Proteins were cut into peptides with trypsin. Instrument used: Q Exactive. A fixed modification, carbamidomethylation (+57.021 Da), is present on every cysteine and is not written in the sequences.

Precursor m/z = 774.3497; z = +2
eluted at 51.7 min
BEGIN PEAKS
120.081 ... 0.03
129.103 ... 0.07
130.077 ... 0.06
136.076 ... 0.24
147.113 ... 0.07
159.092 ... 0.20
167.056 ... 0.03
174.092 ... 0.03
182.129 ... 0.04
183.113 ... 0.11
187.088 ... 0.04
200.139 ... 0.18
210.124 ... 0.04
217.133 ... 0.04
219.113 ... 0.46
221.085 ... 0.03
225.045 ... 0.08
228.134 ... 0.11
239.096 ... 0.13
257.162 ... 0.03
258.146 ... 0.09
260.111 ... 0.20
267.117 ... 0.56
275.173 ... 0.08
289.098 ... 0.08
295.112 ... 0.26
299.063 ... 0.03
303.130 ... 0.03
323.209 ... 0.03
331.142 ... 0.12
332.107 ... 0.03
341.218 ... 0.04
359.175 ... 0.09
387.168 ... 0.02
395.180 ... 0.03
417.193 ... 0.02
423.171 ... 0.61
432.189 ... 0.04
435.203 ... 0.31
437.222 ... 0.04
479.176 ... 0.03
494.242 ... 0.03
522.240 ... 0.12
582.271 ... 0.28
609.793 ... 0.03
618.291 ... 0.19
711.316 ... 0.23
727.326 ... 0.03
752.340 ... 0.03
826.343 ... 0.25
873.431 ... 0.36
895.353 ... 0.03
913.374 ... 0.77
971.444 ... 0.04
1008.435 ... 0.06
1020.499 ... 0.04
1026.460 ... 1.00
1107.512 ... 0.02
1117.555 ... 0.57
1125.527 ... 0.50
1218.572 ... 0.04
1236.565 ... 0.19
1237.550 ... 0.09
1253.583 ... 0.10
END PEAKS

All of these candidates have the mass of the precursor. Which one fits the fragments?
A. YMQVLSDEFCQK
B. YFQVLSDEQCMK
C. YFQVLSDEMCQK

YMQVLSDEFCQK, candidate A.

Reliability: 0.99
Marked peaks:
ion	m/z
imm F	120.081
y1-H2O+	129.103
imm Y	136.076
y1+	147.113
int. QV-CO	200.139
int. QV	228.134
y2-H2O+	257.162
y2-NH3+	258.146
a2+	267.117
y2+	275.173
int. CQ	289.098
b2+	295.112
int. SDE	332.107
int. QVL	341.218
int. MQV	359.175
a3+	395.180
y3-H2O+	417.193
b3+	423.171
y3+	435.203
int. SDEF	479.176
a4+	494.242
b4+	522.240
y4+	582.271
b5-NH3+	618.291
y5+	711.316
y6+	826.343
y7+	913.374
y8+	1026.460
y9-H2O+	1107.512
y9+	1125.527
y10-NH3+	1236.565
y10+	1253.583
Likely interfering peptide: SGWTPFPNSEEAVK (2+), giving b3+ 331.142, b4+ 432.189, y8+ 873.431, y9+ 1020.499, y10+ 1117.555